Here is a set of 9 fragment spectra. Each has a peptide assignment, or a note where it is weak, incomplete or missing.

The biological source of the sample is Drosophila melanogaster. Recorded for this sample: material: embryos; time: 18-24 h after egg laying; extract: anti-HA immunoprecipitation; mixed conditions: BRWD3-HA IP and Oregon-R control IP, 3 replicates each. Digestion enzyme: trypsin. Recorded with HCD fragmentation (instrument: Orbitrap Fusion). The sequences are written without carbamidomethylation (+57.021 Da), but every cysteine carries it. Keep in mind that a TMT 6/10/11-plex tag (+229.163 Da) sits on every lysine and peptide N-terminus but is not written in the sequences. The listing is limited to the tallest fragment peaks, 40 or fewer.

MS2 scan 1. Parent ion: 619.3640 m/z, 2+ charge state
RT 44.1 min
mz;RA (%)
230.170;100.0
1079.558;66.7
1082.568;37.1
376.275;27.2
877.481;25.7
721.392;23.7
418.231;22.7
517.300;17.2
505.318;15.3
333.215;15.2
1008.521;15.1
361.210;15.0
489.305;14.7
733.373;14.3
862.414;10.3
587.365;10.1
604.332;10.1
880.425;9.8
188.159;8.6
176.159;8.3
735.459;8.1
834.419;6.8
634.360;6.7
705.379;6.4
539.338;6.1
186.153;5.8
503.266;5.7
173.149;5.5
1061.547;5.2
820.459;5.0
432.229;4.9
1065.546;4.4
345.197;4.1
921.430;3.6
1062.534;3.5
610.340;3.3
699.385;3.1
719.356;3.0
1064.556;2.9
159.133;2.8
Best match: DSAPVYK
Certainty: highly likely
Precursor error: +1.2 ppm
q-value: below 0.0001
Marked peaks:
230.170 cleaved tag
376.275 y1
735.459 y4
539.338 y2
503.266 b3
432.229 b2
345.197 b1
699.385 b5

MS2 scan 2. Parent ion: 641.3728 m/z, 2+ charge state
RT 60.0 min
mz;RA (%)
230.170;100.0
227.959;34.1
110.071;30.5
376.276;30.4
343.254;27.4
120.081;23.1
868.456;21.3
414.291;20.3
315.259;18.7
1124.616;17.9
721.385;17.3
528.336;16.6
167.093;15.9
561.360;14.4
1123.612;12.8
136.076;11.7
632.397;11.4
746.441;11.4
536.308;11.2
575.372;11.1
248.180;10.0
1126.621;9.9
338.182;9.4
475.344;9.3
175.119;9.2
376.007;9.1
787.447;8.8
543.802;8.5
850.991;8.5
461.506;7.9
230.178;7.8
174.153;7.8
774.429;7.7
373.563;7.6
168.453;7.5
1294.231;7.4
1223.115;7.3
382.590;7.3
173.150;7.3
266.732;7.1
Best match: LAFANCK
Certainty: almost certain
Precursor error: -0.5 ppm
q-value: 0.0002
Marked peaks:
230.170 cleaved tag
376.276 y1
343.254 b1
120.081 immonium F
868.456 y5
414.291 b2
315.259 a1
721.385 y4
561.360 b3
632.397 b4
746.441 b5
536.308 y2

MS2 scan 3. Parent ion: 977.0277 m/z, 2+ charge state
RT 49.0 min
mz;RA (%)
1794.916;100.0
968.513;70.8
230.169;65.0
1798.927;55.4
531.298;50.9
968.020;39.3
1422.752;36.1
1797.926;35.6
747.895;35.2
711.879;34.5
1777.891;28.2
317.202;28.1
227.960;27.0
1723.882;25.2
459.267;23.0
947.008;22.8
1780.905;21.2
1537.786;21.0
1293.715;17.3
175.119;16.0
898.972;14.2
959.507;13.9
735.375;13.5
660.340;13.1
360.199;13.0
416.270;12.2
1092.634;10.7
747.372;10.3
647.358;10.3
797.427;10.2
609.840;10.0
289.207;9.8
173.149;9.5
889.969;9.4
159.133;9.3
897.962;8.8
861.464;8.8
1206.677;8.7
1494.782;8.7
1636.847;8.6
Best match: SVDESNKFEVQGR
Certainty: almost certain
Precursor error: +2.0 ppm
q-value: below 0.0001
Marked peaks:
968.513 parent-NH3++
230.169 cleaved tag
531.298 b3
968.020 parent-H2O++
1422.752 y10
747.895 b9++
711.879 y10++
317.202 b1
459.267 y4
1537.786 y11
1293.715 y9
175.119 y1
735.375 y6
660.340 b4
360.199 y3
416.270 b2
1092.634 y7
747.372 b5
647.358 y9++
797.427 b10++
609.840 b7++
289.207 a1
889.969 b12++
861.464 b11++
1206.677 y8
1494.782 b9
1636.847 y12

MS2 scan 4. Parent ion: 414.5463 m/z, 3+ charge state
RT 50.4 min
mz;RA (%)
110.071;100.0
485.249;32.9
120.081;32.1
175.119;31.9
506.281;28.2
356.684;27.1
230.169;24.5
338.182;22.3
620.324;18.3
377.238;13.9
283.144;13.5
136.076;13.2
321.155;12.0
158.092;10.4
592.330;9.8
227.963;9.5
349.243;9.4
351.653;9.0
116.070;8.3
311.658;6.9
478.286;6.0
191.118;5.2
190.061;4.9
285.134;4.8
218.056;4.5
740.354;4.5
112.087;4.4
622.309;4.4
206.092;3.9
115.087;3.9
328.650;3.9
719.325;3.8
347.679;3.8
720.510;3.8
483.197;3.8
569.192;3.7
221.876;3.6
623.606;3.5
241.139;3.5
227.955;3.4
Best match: FENHFYR
Certainty: almost certain
Precursor error: -1.7 ppm
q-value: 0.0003
Marked peaks:
110.071 immonium H
485.249 y3
120.081 immonium F
175.119 y1
506.281 b2
230.169 cleaved tag
338.182 y2
620.324 b3
377.238 b1
136.076 immonium Y
321.155 y2-NH3
158.092 y1-NH3
592.330 a3
349.243 a1
311.658 y4++
478.286 a2
285.134 internal HF
740.354 b4-NH3
112.087 immonium R-NH3
622.309 y4
719.325 y5-NH3

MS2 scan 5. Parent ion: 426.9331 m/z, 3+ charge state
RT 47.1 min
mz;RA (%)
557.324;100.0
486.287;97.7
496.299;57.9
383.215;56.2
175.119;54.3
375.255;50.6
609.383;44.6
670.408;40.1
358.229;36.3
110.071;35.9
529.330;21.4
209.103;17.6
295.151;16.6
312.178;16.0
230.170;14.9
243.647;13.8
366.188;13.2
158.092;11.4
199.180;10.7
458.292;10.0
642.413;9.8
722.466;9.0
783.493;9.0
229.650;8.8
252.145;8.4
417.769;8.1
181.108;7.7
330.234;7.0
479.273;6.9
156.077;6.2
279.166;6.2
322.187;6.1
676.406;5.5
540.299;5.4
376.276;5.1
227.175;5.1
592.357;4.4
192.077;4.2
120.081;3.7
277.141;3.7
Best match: QQALLIAHR
Certainty: almost certain
Precursor error: +0.3 ppm
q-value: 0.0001
Marked peaks:
557.324 b3
486.287 b2
496.299 y4
383.215 y3
175.119 y1
609.383 y5
670.408 b4
358.229 b1
110.071 immonium H
529.330 a3
209.103 internal AH
295.151 y2-NH3
312.178 y2
230.170 cleaved tag
366.188 y3-NH3
158.092 y1-NH3
199.180 internal LL-CO
458.292 a2
642.413 a4
722.466 y6
783.493 b5
181.108 internal AH-CO
330.234 a1
479.273 y4-NH3
322.187 internal IAH
540.299 b3-NH3
227.175 internal LL
592.357 y5-NH3

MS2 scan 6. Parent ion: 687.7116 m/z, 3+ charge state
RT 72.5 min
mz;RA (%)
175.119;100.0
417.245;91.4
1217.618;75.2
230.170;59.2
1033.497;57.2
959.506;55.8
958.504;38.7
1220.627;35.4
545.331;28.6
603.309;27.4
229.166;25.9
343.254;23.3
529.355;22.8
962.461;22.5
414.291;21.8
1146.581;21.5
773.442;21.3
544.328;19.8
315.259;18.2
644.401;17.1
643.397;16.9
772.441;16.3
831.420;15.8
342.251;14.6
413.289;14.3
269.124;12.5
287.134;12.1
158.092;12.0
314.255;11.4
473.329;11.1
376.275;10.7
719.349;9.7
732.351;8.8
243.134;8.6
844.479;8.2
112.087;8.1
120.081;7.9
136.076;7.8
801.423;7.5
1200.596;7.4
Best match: SIVPVSTTSAAVAEAICR
Certainty: about even
Marked peaks:
175.119 y1
230.170 cleaved tag
529.355 b3
158.092 y1-NH3
719.349 y6
112.087 immonium R-NH3

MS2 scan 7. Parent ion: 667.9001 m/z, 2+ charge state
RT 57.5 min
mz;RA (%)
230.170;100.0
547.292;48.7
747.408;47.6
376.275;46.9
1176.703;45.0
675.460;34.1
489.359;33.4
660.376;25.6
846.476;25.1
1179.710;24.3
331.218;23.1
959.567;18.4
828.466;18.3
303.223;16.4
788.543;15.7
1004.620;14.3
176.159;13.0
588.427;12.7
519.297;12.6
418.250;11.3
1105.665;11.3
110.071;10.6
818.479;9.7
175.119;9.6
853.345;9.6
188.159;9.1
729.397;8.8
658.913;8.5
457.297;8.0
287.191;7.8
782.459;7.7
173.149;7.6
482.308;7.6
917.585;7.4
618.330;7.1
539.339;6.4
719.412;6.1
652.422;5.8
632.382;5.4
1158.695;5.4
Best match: TAESILDK
Certainty: highly likely
Precursor error: -0.2 ppm
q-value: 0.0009
Marked peaks:
230.170 cleaved tag
376.275 y1
331.218 b1
303.223 a1
618.330 b4

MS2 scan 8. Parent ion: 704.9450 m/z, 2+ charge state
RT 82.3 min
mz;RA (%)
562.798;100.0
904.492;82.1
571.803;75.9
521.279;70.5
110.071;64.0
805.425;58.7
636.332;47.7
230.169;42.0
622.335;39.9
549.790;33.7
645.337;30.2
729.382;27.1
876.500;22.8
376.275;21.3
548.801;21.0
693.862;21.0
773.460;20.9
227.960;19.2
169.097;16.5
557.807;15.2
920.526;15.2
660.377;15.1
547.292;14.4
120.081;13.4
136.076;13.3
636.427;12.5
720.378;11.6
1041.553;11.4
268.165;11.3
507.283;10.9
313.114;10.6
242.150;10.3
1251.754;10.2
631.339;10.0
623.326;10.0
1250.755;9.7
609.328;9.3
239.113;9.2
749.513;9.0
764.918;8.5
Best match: TESLLFLK
Certainty: highly likely
Precursor error: +0.8 ppm
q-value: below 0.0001
Marked peaks:
230.169 cleaved tag
376.275 y1
773.460 b5
920.526 b6
660.377 b4
547.292 b3
120.081 immonium F
636.427 y3
749.513 y4

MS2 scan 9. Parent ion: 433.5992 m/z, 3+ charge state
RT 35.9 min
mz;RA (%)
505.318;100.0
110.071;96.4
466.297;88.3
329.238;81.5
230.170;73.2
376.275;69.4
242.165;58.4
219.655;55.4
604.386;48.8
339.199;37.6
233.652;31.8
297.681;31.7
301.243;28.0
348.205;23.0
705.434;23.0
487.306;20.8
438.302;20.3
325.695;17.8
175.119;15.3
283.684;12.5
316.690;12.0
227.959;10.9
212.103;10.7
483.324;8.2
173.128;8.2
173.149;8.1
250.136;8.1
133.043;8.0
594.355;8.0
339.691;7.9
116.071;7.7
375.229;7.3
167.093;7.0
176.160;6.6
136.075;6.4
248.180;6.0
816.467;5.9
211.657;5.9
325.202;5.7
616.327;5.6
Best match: VHQTVEK
Certainty: almost certain
Precursor error: -0.2 ppm
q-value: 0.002
Marked peaks:
505.318 y2
110.071 immonium H
466.297 b2
329.238 b1
230.170 cleaved tag
376.275 y1
604.386 y3
339.199 b4-H2O++
233.652 b2++
297.681 b3++
301.243 a1
348.205 b4++
705.434 y4
487.306 y2-H2O
438.302 a2
594.355 b3
339.691 b4-NH3++
816.467 y5-NH3